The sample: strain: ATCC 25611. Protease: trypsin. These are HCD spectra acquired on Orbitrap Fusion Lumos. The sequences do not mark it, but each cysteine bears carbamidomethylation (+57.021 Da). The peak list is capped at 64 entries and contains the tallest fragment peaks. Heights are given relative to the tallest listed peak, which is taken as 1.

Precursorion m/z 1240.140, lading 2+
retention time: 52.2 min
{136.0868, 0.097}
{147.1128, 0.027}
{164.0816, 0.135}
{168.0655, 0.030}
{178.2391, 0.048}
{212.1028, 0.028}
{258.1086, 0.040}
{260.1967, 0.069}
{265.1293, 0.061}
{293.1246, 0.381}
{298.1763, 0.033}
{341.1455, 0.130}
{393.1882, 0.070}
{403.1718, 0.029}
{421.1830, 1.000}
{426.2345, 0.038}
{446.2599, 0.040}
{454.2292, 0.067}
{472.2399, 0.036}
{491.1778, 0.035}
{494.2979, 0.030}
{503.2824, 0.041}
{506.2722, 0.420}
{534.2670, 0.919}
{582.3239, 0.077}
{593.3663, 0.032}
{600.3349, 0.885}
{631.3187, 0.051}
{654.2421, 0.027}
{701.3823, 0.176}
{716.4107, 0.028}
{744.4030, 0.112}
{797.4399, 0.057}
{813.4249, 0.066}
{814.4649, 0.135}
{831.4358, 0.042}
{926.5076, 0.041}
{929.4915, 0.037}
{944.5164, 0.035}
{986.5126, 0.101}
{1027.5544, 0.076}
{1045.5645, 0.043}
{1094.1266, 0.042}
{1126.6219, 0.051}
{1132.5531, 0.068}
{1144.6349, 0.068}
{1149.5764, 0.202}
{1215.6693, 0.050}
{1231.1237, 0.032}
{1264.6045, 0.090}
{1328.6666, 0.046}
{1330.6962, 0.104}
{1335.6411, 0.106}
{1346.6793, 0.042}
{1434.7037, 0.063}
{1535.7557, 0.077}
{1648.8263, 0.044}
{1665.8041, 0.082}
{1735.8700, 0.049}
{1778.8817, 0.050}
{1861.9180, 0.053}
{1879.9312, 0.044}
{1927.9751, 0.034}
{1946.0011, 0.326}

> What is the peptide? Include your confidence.
(+26)-HEQIPLSLTVADYGDLTPGGELK (strong, 85%)

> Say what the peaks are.
b3 = 421.18 | b4 = 534.27 | y6 = 600.33 | a4 = 506.27 | b2 = 293.12 | y19 = 1946.00 | y11 = 1149.58 | y7 = 701.38 | b1 = 164.08 | y8 = 814.46 | int(PGGE) = 341.15 | b6 = 744.40 | y13 = 1335.64 | b12 = 1330.70 | y10 = 986.51 | a1 = 136.09 | y12 = 1264.60 | b15 = 1665.80 | y6-H2O = 582.32 | y15 = 1535.76 | b9-H2O = 1027.55 | a3 = 393.19 | y2 = 260.20 | y11-NH3 = 1132.55 | b10 = 1144.63 | int(PGGEL) = 454.23 | b7-H2O = 813.42 | y14 = 1434.70 | a2 = 265.13 | y8-NH3 = 797.44 | b17-H2O = 1861.92 | b5 = 631.32 | b10-H2O = 1126.62 | b16 = 1778.88 | b11 = 1215.67 | y17 = 1735.87 | b17 = 1879.93 | y16 = 1648.83 | b9 = 1045.56 | b7 = 831.44 | y5 = 503.28 | b8-H2O = 926.51 | int(EQ) = 258.11 | y4 = 446.26 | y9 = 929.49 | b8 = 944.52 | int(PLS) = 298.18 | prec-H2O++ = 1231.12 | b3-H2O = 403.17 | a6 = 716.41 | int(PGG) = 212.10 | y1 = 147.11

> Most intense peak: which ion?
The peak at m/z 421.1830 comes from b3, that is, the first 3 residues (HEQ), charge 1+.

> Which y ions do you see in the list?
y1, y2, y4, y5, y6, y7, y8, y9, y10, y11, y12, y13, y14, y15, y16, y17 and y19.

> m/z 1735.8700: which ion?
It is y17 at m/z 1735.8700: the last 17 residues (SLTVADYGDLTPGGELK), charge 1+.